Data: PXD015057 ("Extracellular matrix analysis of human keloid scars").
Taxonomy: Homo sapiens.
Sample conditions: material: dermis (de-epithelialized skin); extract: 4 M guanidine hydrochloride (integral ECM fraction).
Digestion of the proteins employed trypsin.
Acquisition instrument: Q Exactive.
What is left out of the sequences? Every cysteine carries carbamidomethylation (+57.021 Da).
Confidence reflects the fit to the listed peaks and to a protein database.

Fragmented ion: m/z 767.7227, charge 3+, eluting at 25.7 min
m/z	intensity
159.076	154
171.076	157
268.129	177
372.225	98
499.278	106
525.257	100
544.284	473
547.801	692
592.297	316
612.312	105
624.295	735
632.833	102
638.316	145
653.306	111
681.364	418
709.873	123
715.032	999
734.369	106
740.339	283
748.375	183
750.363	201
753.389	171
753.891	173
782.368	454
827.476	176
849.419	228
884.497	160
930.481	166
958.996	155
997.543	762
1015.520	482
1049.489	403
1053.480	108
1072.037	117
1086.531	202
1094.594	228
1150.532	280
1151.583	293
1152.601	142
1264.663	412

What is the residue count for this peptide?
25 residues.

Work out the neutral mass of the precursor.
2300.146 Da; that is (m/z − 1.00728) times 3.

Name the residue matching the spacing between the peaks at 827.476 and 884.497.
The separation is 57.021, consistent with glycine (G) at residue mass 57.021.

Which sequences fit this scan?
{"TGP(ox)P(ox)GPSGISGPP(ox)GPP(ox)GPAGKEGLR": "very likely"}

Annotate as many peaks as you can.
827.476 = y8, 884.497 = y9, 997.543 = y10, 499.278 = y10(2+), 1094.594 = y11, 547.801 = y11(2+), 1264.663 = y13, 632.833 = y13(2+), 681.364 = y14(2+), 709.873 = y15(2+), 753.389 = y16(2+), 930.481 = y20(2+), 958.996 = y21(2+), 1015.520 = y22(2+), 1072.037 = y23(2+), 715.032 = y23(3+), 159.076 = b2, 1150.532 = b13, 171.076 = GP(ox) internal, 268.129 = P(ox)GP internal, 753.891 = y16(2+)+i